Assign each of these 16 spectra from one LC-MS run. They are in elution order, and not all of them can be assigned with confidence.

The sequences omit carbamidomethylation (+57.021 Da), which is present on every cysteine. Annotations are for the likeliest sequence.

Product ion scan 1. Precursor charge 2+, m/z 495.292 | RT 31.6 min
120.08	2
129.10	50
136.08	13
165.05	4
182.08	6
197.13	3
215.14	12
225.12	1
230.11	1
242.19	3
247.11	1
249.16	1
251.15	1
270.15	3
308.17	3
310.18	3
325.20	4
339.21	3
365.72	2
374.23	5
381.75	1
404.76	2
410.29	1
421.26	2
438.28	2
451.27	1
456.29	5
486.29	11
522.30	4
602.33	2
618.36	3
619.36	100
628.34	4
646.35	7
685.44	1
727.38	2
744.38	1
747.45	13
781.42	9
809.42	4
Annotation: imm(Y) = 136.08, y1+ = 182.08, a2+ = 215.14, b2-H2O+ = 225.12, int. LK = 242.19, y5++ = 310.18, int. PAR = 325.20, b6-H2O++ = 339.21, y6-NH3++ = 365.72, y6++ = 374.23, b7++ = 404.76, int. PARI = 438.28, y3+ = 451.27, parent-H2O++ = 486.29, y4+ = 522.30, y5-NH3+ = 602.33, y5+ = 619.36, y6+ = 747.45
Putative IDs: {"ELKPARIY": "95%"}
Molecular formula: C46H76N12O12; Cleavages seen: 5 of 7

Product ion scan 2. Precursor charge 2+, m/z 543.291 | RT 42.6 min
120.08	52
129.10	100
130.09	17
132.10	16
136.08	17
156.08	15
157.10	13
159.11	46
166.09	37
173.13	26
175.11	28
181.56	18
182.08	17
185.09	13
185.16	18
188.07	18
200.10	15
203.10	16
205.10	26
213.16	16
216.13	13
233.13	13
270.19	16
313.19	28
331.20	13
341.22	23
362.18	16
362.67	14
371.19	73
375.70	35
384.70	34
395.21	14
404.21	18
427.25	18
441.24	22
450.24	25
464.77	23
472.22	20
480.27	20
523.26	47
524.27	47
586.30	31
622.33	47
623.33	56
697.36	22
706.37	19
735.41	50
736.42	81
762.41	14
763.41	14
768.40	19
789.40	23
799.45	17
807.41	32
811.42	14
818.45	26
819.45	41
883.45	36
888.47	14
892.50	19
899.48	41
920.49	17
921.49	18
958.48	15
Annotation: imm(F) = 120.08, a2+ = 159.11, y1+ = 166.09, b7-H2O++ = 395.21, b7++ = 404.21, y7++ = 450.24, b4+ = 480.27, b6+ = 706.37, y6+ = 762.41, b7-H2O+ = 789.40, b7+ = 807.41, a8+ = 892.50, y7+ = 899.48, b8+ = 920.49, b8+ 13C = 921.49
Putative IDs: {"SVHRPETLF": "95%"}
Molecular formula: C49H76N14O14; Cleavages seen: 6 of 8; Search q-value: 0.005

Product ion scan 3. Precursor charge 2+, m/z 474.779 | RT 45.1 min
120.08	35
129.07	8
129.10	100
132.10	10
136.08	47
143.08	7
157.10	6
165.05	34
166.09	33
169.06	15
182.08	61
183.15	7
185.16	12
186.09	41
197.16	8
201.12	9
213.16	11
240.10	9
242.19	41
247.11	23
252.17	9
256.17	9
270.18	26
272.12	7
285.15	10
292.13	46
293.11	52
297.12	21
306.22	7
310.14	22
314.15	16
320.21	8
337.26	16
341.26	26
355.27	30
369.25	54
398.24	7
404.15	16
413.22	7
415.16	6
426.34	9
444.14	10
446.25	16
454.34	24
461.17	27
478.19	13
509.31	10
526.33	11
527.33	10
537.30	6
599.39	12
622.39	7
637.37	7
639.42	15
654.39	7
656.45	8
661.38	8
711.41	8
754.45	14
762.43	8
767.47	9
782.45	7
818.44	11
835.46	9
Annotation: imm(Y) = 136.08, y1+ = 182.08, b2+ = 242.19, int. LVG = 270.18, int. VGQ = 285.15, y2-H2O+ = 292.13, y2-NH3+ = 293.11, y2+ = 310.14, int. GQQ = 314.15, b6++ = 320.21, b3-H2O+ = 337.26, int. KLV = 341.26, b3+ = 355.27, int. LVGQ = 398.24, int. VGQQ = 413.22, a4+ = 426.34, b4+ = 454.34, y4-NH3+ = 478.19, b6-NH3+ = 622.39, b6+ = 639.42, b7+ = 767.47, y7-NH3+ = 818.44, y7+ = 835.46
Putative IDs: {"LKLVGQQY": "90%"}
Molecular formula: C44H73N11O12; Cleavages seen: 6 of 7; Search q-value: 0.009

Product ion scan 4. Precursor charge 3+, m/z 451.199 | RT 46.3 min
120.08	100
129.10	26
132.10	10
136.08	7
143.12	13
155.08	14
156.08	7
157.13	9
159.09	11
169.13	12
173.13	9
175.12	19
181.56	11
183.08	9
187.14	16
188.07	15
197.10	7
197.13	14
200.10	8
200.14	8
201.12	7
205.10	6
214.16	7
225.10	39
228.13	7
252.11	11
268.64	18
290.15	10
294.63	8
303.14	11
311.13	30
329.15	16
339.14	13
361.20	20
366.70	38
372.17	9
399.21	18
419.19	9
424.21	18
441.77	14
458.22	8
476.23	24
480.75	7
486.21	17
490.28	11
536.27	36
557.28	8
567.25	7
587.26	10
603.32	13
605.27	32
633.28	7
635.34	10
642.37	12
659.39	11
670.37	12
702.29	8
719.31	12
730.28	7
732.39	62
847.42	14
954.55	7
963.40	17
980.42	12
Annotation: imm(F) = 120.08, imm(W) = 159.09, y1+ = 205.10, int. SHN = 339.14, y2+ = 361.20, b3+ = 372.17, y3-H2O+ = 458.22, y3+ = 476.23, b4+ = 486.21, y4-H2O+ = 587.26, y4+ = 605.27, b5+ = 633.28, y5-NH3+ = 702.29, y5+ = 719.31, y7-NH3+ = 963.40, y7+ = 980.42
Putative IDs: {"FSHNFNEDRW": "99%"}
Molecular formula: C61H78N18O18; Cleavages seen: 7 of 9; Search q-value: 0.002

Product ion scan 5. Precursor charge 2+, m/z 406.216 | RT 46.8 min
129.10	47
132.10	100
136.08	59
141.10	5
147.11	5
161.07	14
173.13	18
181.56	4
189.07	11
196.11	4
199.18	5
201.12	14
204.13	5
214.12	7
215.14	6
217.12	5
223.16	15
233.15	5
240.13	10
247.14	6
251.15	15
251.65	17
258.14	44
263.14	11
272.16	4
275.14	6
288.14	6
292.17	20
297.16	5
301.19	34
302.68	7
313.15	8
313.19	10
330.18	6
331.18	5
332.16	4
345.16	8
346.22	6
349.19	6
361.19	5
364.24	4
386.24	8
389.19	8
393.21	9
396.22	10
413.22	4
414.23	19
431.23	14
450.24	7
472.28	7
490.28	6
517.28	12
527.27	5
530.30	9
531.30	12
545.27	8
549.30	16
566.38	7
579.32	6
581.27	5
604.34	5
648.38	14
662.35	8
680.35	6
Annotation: none made
Putative IDs: none found

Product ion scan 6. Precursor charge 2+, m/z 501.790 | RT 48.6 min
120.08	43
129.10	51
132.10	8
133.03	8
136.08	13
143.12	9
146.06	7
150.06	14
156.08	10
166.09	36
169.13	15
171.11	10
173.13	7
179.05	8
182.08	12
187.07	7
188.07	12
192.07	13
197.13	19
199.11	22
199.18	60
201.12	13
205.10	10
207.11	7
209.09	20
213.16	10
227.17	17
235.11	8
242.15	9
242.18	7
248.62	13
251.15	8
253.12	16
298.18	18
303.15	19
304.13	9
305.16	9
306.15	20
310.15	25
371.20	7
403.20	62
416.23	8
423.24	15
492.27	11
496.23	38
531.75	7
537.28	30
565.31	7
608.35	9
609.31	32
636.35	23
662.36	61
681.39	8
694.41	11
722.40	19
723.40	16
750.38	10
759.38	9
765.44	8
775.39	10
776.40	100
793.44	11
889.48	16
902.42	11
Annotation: imm(Y) = 136.08, y1+ = 182.08, a2+ = 199.18, b2+ = 227.17, y4+ = 565.31, y5+ = 662.36, y6-NH3+ = 759.38, y6+ = 776.40, y7+ = 889.48
Putative IDs: {"LLNPRQVY": "70%", "LLNPRYNL": "25%"}
Different peptides fit this precursor.

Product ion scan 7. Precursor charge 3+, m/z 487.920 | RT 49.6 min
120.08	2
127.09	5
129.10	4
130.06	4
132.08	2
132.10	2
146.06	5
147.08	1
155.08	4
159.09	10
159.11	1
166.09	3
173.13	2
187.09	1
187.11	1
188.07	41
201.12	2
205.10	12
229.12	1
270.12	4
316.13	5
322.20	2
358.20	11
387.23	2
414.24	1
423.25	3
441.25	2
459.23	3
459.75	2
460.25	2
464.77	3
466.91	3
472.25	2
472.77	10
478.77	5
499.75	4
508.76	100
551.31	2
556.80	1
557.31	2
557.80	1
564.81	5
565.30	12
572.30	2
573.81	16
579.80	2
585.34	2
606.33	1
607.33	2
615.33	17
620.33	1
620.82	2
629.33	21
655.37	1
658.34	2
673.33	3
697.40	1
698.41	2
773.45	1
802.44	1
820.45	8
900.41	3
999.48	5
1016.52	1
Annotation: imm(W) = 159.09, a2+ = 159.11, y1-H2O+ = 187.09, b2+ = 187.11, int. DI-CO = 201.12, y1+ = 205.10, int. DI = 229.12, y2-NH3+ = 316.13, b6++ = 358.20, b9-H2O++ = 499.75, b9++ = 508.76, b10++ = 565.30, y9-NH3++ = 572.30, b11-H2O++ = 620.33, b11-NH3++ = 620.82, b11++ = 629.33, y11-NH3++ = 673.33, b9-NH3+ = 999.48, b9+ = 1016.52
Putative IDs: {"VSDTRRVSDIQW": "90%"}
Molecular formula: C62H100N20O21; Cleavages seen: 5 of 11; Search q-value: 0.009

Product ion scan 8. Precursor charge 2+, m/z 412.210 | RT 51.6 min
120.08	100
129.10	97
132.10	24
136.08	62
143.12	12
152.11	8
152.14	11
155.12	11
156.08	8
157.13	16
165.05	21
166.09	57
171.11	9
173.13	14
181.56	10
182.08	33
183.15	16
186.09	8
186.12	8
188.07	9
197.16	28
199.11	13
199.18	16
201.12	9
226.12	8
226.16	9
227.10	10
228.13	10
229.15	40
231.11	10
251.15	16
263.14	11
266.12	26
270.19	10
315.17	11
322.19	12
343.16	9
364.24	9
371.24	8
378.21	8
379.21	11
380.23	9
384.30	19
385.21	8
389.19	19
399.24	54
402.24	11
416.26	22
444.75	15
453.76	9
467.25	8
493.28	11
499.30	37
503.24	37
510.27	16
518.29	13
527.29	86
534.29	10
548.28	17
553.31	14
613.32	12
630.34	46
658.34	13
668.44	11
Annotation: none made
Putative IDs: no reliable match

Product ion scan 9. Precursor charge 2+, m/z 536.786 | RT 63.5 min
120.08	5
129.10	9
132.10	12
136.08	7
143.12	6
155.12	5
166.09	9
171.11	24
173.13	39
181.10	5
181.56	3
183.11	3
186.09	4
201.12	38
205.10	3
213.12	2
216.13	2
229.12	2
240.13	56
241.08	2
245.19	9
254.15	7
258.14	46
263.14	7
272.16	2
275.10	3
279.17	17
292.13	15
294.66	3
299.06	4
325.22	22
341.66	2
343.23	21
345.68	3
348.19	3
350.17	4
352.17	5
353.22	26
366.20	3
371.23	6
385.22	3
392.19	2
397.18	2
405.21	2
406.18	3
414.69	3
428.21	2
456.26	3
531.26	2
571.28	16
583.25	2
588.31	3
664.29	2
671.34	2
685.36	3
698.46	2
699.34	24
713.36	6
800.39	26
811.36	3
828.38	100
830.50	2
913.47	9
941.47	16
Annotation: y1+ = 132.10, a2+ = 201.12, b2+ = 229.12, y2+ = 245.19, b6-NH3++ = 341.66, b6++ = 350.17, b3+ = 385.22, b7-NH3++ = 406.18, b7++ = 414.69, b4+ = 456.26, b5+ = 571.28, b6+ = 699.34, a7+ = 800.39, b7-NH3+ = 811.36, b7+ = 828.38, a8+ = 913.47, b8+ = 941.47
Putative IDs: {"DLRADQELL": "80%", "DLRADQELI": "15%"}
These differ only by I and L, which have the same mass.

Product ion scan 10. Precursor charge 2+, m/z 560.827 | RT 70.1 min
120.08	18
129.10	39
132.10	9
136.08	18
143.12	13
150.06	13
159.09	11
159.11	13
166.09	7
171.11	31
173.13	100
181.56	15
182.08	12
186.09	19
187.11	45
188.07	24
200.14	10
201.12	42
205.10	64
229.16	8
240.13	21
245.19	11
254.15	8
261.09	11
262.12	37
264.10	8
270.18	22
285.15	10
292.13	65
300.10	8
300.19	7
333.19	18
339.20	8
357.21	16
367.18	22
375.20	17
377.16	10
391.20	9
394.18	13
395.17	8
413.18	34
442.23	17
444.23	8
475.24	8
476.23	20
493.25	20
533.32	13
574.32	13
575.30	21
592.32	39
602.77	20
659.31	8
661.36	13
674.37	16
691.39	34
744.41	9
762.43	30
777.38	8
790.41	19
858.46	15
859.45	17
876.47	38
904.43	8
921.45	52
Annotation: y1+ = 132.10, y2+ = 245.19, int. VVA = 270.18, int. VAN = 285.15, b3-NH3+ = 377.16, b3+ = 394.18, b4-H2O+ = 475.24, b4-NH3+ = 476.23, b4+ = 493.25, b5-NH3+ = 575.30, b5+ = 592.32, b6-NH3+ = 674.37, b6+ = 691.39, b7-H2O+ = 744.41, b7+ = 762.43, b8-H2O+ = 858.46, b8-NH3+ = 859.45, b8+ = 876.47
Putative IDs: {"QHQVVVANIL": "99%"}
Molecular formula: C50H85N15O14; Cleavages seen: 7 of 9; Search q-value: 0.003

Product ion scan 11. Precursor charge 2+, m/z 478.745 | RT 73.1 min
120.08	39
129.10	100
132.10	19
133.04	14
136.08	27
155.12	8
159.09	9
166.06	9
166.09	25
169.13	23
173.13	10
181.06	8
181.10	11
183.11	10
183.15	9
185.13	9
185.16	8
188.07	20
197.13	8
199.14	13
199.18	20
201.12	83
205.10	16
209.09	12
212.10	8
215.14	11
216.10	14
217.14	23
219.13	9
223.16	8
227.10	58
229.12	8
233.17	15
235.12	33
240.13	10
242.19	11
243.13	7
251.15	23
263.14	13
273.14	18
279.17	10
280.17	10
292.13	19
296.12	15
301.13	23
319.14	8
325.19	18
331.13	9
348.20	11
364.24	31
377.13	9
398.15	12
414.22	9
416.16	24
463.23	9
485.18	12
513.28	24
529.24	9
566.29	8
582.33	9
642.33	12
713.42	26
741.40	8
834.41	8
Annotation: imm(F) = 120.08, y1+ = 166.09, b2+ = 216.10, y2+ = 279.17, b3+ = 331.13, y4+ = 513.28, y6+ = 741.40
Putative IDs: {"SQDIPHIF": "60%"}

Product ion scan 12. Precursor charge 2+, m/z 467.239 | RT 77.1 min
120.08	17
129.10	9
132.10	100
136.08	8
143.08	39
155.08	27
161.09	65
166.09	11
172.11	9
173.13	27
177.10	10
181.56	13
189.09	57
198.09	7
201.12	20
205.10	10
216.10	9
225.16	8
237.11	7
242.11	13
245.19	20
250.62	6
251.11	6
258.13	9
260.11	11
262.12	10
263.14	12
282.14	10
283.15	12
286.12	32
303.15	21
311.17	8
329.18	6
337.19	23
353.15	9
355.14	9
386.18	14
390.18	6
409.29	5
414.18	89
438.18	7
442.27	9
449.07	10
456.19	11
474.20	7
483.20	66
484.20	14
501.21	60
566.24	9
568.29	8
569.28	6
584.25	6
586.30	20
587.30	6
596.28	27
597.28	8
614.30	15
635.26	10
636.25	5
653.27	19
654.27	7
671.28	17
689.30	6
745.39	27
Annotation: y1+ = 132.10, a2+ = 161.09, b2+ = 189.09, y2+ = 245.19, int. PGM = 286.12, int. QSL-H2O = 311.17, int. QSL = 329.18, int. PGMQ = 414.18, y4-H2O+ = 442.27, b5-H2O+ = 456.19, b5+ = 474.20, int. PGMQS = 501.21, b6-H2O+ = 584.25, int. PGMQSL = 614.30, b7-H2O+ = 671.28, y7+ = 745.39
Putative IDs: {"STPGMQSLL": "85%"}
Molecular formula: C39H68N10O14S; Cleavages seen: 4 of 8; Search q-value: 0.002

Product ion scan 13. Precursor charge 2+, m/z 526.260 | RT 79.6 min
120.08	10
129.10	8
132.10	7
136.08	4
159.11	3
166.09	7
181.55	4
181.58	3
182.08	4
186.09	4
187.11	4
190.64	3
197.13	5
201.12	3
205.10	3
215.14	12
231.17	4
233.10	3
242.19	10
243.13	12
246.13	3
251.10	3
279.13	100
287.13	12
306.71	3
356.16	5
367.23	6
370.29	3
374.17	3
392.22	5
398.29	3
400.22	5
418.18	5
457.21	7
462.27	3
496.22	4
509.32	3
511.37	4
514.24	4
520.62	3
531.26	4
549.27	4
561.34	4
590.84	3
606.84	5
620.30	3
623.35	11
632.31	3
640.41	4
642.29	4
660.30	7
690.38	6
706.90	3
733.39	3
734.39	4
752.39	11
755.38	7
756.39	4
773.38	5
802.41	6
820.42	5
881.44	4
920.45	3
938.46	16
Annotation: imm(Y) = 136.08, y1+ = 182.08, int. GQ = 186.09, a2+ = 215.14, int. MT = 233.10, b2+ = 243.13, y2+ = 279.13, int. TGQ = 287.13, b3-H2O+ = 356.16, b3+ = 374.17, y3+ = 392.22, int. TGQL = 400.22, int. MTGQ = 418.18, b4-H2O+ = 457.21, b5-H2O+ = 514.24, a6+ = 632.31, b6-H2O+ = 642.29, b6+ = 660.30, b7-H2O+ = 755.38, b7+ = 773.38
Putative IDs: {"ELMTGQLPY": "95%"}
Molecular formula: C47H74N10O15S; Cleavages seen: 5 of 8; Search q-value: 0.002
Further peaks fit a co-eluting peptide: RKLLEGEETRLSF, charge 3, m/z 526.63; its peaks: y1+ = 166.09, b3+ = 398.29, b4+ = 511.37, y5+ = 623.35, b5+ = 640.41, y6+ = 752.39, y7+ = 881.44, y8+ = 938.46

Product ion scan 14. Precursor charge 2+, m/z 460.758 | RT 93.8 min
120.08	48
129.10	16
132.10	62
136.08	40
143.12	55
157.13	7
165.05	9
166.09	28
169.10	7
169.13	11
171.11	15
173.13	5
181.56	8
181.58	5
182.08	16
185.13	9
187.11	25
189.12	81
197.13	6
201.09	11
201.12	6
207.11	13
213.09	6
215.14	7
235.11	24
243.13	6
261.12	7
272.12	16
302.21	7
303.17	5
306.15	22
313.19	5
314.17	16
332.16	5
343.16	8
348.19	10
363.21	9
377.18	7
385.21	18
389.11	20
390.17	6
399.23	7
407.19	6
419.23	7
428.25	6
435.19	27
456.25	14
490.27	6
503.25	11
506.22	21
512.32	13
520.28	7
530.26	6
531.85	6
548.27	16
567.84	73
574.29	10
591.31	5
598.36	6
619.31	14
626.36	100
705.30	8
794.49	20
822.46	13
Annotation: y1+ = 132.10, imm(Y) = 136.08, y2-H2O+ = 171.11, y2+ = 189.12, a2+ = 207.11, b2+ = 235.11, int. AAE = 272.12, y3+ = 302.21, b3+ = 306.15, int. AEI = 314.17, int. AAEI = 385.21, a4+ = 407.19, b4+ = 435.19, a5+ = 520.28, b5-H2O+ = 530.26, b5+ = 548.27, a6+ = 591.31, b6+ = 619.31
Putative IDs: {"YAAEIAIGL": "98%"}
Molecular formula: C43H69N9O13; Cleavages seen: 7 of 8; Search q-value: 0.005

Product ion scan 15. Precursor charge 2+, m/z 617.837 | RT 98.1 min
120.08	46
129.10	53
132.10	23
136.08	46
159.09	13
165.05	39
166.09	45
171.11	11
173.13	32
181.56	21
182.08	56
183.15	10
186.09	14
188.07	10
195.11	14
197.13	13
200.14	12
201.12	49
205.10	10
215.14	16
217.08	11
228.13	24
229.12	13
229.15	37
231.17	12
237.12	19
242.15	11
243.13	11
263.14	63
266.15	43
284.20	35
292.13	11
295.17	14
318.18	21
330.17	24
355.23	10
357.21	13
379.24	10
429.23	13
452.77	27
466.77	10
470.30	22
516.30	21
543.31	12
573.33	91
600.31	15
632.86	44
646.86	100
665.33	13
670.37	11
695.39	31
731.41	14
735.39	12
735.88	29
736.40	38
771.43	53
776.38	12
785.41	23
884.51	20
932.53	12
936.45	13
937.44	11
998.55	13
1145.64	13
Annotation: imm(F) = 120.08, y1+ = 166.09, a2+ = 201.12, b2+ = 229.12, y2+ = 237.12, b3+ = 357.21, b4+ = 470.30, b7+ = 771.43, b8+ = 884.51, b9+ = 998.55
Putative IDs: {"DLKITAELNAF": "99%"}
Molecular formula: C56H91N13O18; Cleavages seen: 7 of 10; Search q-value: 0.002

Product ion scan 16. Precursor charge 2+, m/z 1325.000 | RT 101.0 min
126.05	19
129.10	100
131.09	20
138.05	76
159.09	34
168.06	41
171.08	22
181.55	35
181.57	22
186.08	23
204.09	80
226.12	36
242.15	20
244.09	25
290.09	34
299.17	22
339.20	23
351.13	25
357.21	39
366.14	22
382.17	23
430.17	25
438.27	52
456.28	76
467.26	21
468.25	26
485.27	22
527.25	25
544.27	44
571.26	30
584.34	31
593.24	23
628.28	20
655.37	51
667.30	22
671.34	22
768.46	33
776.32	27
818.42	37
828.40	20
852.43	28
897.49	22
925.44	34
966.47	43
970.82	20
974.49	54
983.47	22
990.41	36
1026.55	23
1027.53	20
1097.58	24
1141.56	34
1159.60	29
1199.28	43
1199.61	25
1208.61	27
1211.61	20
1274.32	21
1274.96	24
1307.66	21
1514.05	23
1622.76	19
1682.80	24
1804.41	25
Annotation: none made
Putative IDs: none found

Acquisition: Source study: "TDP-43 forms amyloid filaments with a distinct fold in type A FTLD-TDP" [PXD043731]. The biological material was derived from Homo sapiens. Digestion of the proteins employed chymotrypsin. How were the spectra acquired? On Orbitrap Eclipse, using HCD.